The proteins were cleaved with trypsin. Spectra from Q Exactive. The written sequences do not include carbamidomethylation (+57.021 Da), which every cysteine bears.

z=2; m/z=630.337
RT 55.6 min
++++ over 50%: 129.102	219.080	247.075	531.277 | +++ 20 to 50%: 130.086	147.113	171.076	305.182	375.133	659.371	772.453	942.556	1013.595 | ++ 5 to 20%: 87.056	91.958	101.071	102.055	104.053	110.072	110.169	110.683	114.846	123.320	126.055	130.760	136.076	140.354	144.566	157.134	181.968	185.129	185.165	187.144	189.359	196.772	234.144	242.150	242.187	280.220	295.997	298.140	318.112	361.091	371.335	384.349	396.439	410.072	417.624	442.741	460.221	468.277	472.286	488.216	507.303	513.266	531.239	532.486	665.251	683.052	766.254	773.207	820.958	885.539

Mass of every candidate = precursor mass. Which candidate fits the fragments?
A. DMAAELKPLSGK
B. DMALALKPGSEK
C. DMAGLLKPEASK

C

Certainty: firm
Peak identities: 102.055 immonium E, 104.053 immonium M, 129.102 y1-H2O, 130.086 y1-NH3, 147.113 y1, 219.080 a2, 234.144 y2, 242.150 internal-AGL, 242.187 internal-LK, 247.075 b2, 298.140 internal-PEA, 305.182 y3, 318.112 b3, 375.133 b4, 460.221 a5, 488.216 b5, 507.303 y10²⁺, 513.266 y5-H2O, 531.277 y5, 659.371 y6, 772.453 y7, 885.539 y8, 942.556 y9, 1013.595 y10